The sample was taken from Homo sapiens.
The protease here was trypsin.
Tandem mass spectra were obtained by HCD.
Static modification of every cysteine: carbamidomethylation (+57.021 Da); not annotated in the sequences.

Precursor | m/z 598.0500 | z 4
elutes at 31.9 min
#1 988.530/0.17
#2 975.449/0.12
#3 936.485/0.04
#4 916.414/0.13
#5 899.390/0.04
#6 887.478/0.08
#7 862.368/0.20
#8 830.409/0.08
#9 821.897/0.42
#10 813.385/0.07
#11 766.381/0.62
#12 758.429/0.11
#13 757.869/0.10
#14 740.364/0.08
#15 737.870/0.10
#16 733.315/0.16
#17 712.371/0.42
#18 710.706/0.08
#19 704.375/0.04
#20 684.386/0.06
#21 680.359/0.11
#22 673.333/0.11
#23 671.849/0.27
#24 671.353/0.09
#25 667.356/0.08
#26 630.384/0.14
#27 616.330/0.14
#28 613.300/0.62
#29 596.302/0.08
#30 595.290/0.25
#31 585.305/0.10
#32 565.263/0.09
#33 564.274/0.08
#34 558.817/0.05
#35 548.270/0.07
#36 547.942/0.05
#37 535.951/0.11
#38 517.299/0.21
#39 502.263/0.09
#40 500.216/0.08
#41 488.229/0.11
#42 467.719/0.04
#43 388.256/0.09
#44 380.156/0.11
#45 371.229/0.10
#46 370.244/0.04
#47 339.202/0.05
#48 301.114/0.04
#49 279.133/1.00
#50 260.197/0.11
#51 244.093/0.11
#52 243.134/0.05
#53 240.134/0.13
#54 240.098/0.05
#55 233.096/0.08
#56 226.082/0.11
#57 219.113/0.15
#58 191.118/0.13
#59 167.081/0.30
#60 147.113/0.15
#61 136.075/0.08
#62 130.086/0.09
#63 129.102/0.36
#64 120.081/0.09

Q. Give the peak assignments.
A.
613.300  b5-H2O
766.381  y13^2+
821.897  y14-NH3^2+
712.371  b6-H2O
129.102  y1-H2O
671.849  y11-NH3^2+
517.299  y4
988.530  y8
147.113  y1
616.330  y10^2+
630.384  y5
680.359  y11^2+
260.197  y2
758.429  y6
244.093  int. DQ
371.229  y3-NH3
757.869  y13-NH3^2+
737.870  y12^2+
671.353  y11-H2O^2+
130.086  y1-NH3
388.256  y3
233.096  a2
500.216  b4-H2O
830.409  y14^2+
887.478  y7
667.356  y17^3+
558.817  y9^2+
243.134  int. LE
301.114  int. QGD
936.485  y16^2+
370.244  y3-H2O

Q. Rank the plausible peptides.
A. EMEKLVQGDQDKTEQLEQLK (confidence 0.99)

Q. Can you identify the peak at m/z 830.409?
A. It is y14^2+ at m/z 830.409: the last 14 residues (QGDQDKTEQLEQLK), charge 2+.